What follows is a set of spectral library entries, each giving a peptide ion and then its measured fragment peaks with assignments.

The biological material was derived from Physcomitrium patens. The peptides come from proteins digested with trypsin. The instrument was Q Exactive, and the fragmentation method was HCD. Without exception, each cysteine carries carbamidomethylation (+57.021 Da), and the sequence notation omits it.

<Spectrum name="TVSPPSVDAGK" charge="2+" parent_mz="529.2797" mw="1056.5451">
<Mz>101.0712 103.0522 110.0711 115.6513 121.0774 128.1065 129.1021 133.0604 136.0757 137.0723 146.5775 147.1130 149.1066 157.0968 167.0825 173.1282 173.1414 175.1186 179.1066 185.0915 187.1075 187.1226 201.1230 201.1398 204.1342 208.2871 237.0993 239.1163 244.0932 268.5797 275.1710 288.1546 337.1779 385.7052 390.1956 420.2154 429.2219 496.2387 558.0649 599.9732 673.3512 770.4028 839.4285 857.4388 1018.2333</Mz>
<RelativeIntensity>7.14 2.46 2.23 2.14 2.35 3.31 6.21 2.54 3.88 5.21 2.20 2.83 4.04 26.78 3.03 100.00 3.47 5.70 3.06 14.17 3.74 2.77 35.86 3.53 2.52 2.34 3.91 2.39 3.10 2.13 4.03 7.10 6.95 34.67 5.37 7.31 4.28 4.07 2.44 2.87 46.02 26.78 2.89 36.16 2.44</RelativeIntensity>
<ann>"" "" "" "" "" "" "y1-H2O" "" "" "" "" "y1" "" "int. SP-CO" "int. SP-H2O" "a2" "" "" "" "int. SP" "y2-NH3" "" "b2" "" "y2" "" "" "" "int. DAG" "" "y3" "b3" "y7 2+" "y8 2+" "y4" "y9-H2O 2+" "y9 2+" "int. PPSVD" "" "" "y7" "y8" "y9-H2O" "y9" ""</ann>
</Spectrum>
ID confidence: 0.99